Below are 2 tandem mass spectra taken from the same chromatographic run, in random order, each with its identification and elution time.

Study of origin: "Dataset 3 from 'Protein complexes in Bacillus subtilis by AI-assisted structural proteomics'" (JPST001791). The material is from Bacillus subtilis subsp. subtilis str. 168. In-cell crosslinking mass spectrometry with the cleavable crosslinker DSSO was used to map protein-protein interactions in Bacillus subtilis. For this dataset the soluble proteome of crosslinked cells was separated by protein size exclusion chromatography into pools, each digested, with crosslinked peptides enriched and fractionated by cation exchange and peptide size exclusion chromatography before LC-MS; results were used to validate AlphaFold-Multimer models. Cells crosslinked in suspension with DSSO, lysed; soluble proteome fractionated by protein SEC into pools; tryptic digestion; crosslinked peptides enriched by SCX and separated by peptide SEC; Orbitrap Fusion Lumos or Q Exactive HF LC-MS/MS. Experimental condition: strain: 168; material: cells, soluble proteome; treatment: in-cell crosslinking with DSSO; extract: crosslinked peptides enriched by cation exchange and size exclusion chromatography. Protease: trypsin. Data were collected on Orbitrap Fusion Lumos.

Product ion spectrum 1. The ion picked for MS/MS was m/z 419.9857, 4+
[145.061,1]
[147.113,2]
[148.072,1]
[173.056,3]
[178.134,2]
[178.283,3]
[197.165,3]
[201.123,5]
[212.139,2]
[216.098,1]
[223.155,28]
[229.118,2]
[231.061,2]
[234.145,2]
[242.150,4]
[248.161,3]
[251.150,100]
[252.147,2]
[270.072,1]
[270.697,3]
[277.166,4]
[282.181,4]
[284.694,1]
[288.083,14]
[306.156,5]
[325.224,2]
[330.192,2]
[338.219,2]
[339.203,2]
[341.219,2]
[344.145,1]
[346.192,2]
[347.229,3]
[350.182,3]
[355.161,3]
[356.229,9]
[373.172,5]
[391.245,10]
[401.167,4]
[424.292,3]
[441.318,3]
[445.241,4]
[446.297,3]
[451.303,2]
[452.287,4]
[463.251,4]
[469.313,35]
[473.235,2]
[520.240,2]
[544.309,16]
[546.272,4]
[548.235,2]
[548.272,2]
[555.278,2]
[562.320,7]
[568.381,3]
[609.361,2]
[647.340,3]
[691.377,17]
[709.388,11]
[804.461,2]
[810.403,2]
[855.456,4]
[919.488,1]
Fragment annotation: [(147.113, "y_1"), (248.161, "y_2"), (463.251, "y_4"), (562.320, "y_5"), (709.388, "y_6"), (555.278, "y_10²⁺"), (356.229, "b_3"), (469.313, "b_4"), (568.381, "b_5"), (284.694, "b_5²⁺"), (855.456, "b_8"), (445.241, "y_4-H2O"), (544.309, "y_5-H2O"), (691.377, "y_6-H2O"), (346.192, "y_6-H2O²⁺"), (804.461, "y_7-H2O"), (919.488, "y_8-H2O"), (546.272, "y_10-H2O²⁺"), (338.219, "b_3-H2O"), (339.203, "b_3-NH3"), (451.303, "b_4-H2O"), (452.287, "b_4-NH3"), (441.318, "a_4"), (288.083, "GDD internal"), (341.219, "VQL internal"), (344.145, "DDL internal"), (401.167, "GDDL internal")]
Candidate: KVQLVGDDLFVTNTK
Confidence: almost certain, 99%
Runners-up: n/a
Recorded at 50.7 min

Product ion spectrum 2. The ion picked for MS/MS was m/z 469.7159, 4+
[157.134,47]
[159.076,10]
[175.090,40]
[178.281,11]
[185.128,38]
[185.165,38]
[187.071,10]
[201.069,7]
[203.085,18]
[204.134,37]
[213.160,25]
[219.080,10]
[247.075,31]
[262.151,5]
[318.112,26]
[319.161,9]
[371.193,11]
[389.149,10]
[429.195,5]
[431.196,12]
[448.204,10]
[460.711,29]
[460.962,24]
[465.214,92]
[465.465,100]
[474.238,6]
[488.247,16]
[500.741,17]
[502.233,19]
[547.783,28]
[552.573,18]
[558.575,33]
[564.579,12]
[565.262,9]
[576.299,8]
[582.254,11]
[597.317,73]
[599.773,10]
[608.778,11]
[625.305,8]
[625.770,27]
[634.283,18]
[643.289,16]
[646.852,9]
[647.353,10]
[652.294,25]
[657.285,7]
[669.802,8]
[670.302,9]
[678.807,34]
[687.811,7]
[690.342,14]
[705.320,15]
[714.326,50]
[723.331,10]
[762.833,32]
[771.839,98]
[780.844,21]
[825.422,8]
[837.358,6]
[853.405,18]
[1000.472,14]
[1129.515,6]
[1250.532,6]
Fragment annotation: [(204.134, "y_2"), (319.161, "y_3"), (448.204, "y_4"), (576.299, "y_5"), (690.342, "y_6"), (853.405, "y_7"), (1000.472, "y_8"), (500.741, "y_8²⁺"), (1129.515, "y_9"), (565.262, "y_9²⁺"), (608.778, "y_10²⁺"), (652.294, "y_11²⁺"), (687.811, "y_12²⁺"), (723.331, "y_13²⁺"), (780.844, "y_14²⁺"), (564.579, "y_15³⁺"), (185.128, "b_2"), (431.196, "b_4"), (502.233, "b_5"), (599.773, "y_10-H2O²⁺"), (643.289, "y_11-H2O²⁺"), (678.807, "y_12-H2O²⁺"), (714.326, "y_13-H2O²⁺"), (771.839, "y_14-H2O²⁺"), (837.358, "y_15-H2O²⁺"), (157.134, "a_2"), (474.238, "a_5"), (465.214, "precursor-H2O⁴⁺"), (465.465, "precursor-NH3⁴⁺"), (159.076, "AS internal"), (175.090, "AM-CO internal"), (187.071, "DA internal"), (203.085, "AM internal"), (219.080, "MD-CO internal"), (247.075, "MD internal"), (318.112, "AMD internal"), (389.149, "AMDA internal")]
Candidate: LAMDAASSEFYNKEDGK
Confidence: almost certain, 99%
Runners-up: n/a
Recorded at 35.9 min